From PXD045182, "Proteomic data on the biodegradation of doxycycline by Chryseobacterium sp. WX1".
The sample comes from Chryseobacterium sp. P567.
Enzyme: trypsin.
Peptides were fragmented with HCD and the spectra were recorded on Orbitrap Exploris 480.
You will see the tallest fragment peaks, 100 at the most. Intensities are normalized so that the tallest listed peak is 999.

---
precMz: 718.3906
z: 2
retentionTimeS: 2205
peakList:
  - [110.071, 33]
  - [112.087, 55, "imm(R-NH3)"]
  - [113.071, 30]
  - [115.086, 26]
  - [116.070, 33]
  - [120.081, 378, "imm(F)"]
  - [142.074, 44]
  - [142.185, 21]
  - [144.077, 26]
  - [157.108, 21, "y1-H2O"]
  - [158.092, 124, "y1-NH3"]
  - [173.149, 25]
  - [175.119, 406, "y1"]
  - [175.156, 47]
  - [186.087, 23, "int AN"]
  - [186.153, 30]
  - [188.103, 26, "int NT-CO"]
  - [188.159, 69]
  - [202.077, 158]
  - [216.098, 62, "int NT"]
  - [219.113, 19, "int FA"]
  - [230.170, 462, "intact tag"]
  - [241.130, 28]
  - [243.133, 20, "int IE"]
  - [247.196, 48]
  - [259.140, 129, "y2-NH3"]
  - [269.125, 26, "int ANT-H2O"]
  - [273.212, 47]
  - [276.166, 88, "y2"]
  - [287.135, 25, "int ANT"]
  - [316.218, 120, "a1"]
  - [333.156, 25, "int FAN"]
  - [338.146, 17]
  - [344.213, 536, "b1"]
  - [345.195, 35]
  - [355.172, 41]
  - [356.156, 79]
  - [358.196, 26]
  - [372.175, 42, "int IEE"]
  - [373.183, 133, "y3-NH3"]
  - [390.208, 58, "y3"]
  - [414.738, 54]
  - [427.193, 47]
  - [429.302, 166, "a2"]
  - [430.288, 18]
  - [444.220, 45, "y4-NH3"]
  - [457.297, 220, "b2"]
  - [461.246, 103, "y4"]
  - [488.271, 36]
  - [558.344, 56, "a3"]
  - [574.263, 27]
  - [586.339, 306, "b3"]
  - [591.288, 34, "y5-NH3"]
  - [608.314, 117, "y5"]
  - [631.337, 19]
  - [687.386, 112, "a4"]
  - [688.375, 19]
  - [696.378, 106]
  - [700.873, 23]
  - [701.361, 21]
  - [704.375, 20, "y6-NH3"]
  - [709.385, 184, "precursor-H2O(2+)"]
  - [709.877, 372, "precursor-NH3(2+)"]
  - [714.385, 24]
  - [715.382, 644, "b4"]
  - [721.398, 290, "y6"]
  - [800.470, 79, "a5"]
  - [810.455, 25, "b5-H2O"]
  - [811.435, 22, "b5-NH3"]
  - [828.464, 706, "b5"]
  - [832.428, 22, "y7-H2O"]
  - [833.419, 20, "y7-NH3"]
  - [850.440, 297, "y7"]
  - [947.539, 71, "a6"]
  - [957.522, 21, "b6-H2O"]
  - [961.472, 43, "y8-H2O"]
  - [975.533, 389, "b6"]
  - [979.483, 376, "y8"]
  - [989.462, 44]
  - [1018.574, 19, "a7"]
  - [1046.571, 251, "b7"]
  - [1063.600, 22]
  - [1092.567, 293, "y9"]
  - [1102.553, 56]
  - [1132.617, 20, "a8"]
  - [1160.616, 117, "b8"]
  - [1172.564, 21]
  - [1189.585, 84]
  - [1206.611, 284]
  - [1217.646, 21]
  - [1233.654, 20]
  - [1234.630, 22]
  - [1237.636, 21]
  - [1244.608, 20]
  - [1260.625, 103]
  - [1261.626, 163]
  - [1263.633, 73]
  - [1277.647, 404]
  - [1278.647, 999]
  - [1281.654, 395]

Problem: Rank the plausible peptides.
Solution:
* (+229.16)-NIEELFANTR: very high, 99%

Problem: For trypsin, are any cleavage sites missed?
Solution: None.

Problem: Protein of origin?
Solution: Cysteine--tRNA ligase (cysS, A0AAD0YYJ4, Chryseobacterium indologenes), residues 173 to 182; the same sequence is also encoded elsewhere (other genes: 1).